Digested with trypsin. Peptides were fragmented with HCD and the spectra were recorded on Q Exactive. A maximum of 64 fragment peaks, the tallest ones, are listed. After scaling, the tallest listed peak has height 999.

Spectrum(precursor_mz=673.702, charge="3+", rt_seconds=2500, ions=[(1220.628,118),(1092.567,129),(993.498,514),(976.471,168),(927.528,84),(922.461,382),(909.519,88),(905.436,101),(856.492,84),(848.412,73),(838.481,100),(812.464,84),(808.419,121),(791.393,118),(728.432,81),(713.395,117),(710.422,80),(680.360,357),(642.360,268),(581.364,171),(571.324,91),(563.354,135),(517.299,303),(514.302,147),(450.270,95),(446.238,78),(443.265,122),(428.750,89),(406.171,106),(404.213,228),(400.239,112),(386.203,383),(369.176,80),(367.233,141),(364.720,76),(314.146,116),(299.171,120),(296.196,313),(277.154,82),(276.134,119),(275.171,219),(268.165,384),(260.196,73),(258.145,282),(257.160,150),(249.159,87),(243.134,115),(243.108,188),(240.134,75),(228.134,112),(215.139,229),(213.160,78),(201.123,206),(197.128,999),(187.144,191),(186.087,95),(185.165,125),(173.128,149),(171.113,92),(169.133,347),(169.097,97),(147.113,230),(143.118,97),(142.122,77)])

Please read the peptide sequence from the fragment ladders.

The precursor m/z of 673.702 at charge 3+ translates to a neutral mass of 2018.084 Da.

Stepping through the y ions from the C-terminus, beginning from water plus a proton (19.018):
y1 147.113: +128.095 = K
y2 275.171: +128.058 = Q
y3 404.213: +129.042 = E
y4 517.299: +113.086 = L/I
y5 680.360: +163.061 = Y
y6 808.419: +128.059 = Q
y7 922.461: +114.042 = N
y8 993.498: +71.037 = A
y9 1092.567: +99.069 = V
y 1220.628: +128.061 = possibly Q, or A + G (order not shown)
The whole peptide (MH+) lies 798.46 above the last y ion, matching a gap of unknown composition

b ions read from the N-terminal end; the starting point is a proton (1.007):
b2 215.139: +214.132 = possibly L/I + T (order not shown)
b 581.364: +366.225 = a gap of unknown composition
b 728.432: +147.068 = F
b 856.492: +128.060 = possibly Q, or A + G (order not shown)
b 927.528: +71.036 = A

Given the precursor mass, the b ion at 728.432 and the y ion at 1220.628 break bonds that are 71.04 apart: A
Given the precursor mass, the b ion at 856.492 and the y ion at 1220.628 break bonds that are 57.02 apart: G

Result: {214.132}{366.225}FAGAVANQYLEQK, incomplete where a mass is shown. Any L could be I.

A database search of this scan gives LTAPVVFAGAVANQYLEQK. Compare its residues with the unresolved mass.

LT weighs 214.132, for the gap of 214.132.
APVV weighs 366.227, for the gap of 366.225.
Whole peptide: calculated 2018.084 Da, measured 2018.084.

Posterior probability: 99%
Identified fragments:
mz,ion
197.128,b2-H2O+
993.498,y8+
268.165,b3-H2O+
386.203,y3-H2O+
922.461,y7+
680.360,y5+
296.196,internal-PVV
517.299,y4+
258.145,y2-NH3+
147.113,y1+
215.139,b2+
404.213,y3+
275.171,y2+
187.144,a2+
243.108,internal-NQ
581.364,b6+
976.471,y8-NH3+
257.160,y2-H2O+
514.302,internal-PVVFA
367.233,internal-APVV
563.354,b6-H2O+
1092.567,y9+
443.265,internal-PVVF
808.419,y6+
299.171,internal-AGAV
276.134,internal-FAG
791.393,y6-NH3+
1220.628,y11+
314.146,internal-ANQ
243.134,internal-LE
228.134,internal-GAV
406.171,internal-NQY
905.436,y7-NH3+
838.481,b9-H2O+
143.118,internal-AV-CO
169.097,internal-AP
186.087,internal-AN
171.113,internal-AV
571.324,internal-PVVFAG
909.519,b10-H2O+
249.159,internal-YL-CO
856.492,b9+
927.528,b10+
277.154,internal-YL
728.432,b7+
710.422,b7-H2O+